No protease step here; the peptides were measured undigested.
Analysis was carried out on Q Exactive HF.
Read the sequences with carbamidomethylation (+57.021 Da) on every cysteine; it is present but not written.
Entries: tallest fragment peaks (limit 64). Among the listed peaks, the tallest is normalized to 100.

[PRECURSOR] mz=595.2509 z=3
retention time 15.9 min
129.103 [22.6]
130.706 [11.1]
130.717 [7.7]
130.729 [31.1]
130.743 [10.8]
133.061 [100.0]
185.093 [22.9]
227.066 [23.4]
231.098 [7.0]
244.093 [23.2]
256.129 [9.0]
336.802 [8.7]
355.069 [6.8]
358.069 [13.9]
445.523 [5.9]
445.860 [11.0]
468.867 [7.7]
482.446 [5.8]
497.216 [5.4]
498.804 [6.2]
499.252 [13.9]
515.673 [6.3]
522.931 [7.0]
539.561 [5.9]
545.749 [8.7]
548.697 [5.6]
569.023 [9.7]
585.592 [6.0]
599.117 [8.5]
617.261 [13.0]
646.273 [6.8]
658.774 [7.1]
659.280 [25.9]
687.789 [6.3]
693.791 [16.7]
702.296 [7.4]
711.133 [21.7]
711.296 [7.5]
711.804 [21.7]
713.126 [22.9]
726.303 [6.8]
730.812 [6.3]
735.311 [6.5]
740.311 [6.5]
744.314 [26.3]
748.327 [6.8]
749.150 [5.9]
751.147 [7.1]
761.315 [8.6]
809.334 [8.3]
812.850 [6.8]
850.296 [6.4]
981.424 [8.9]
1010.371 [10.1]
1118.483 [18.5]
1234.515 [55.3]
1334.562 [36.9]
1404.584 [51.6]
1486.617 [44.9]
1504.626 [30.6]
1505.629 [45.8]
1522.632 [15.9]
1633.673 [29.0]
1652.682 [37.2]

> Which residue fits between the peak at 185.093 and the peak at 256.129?
It works out to 71.036, which fits alanine (A) (residue mass 71.037).

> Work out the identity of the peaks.
133.06 y1 +N | 185.09 b2 +[Acetyl]-AA | 256.13 b3 +A | 499.25 b5 +KD | 981.42 b9 | 1118.48 b10 +H | 617.26 b11(2+) +D | 1334.56 b12 +T | 711.30 b13(2+) +S | 1522.63 b14 +T | 244.09 y2-18 | 1652.68 y15-18 | 658.77 b12-18(2+) | 702.30 b13-18(2+) | 1504.63 b14-18 | 1505.63 b14-17 | 1633.67 b15-18 | 231.10 internal TE

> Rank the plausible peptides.
[Acetyl]-AAAKDTHEDHDTSTEN
Probability correct: 0.99
Competing matches: none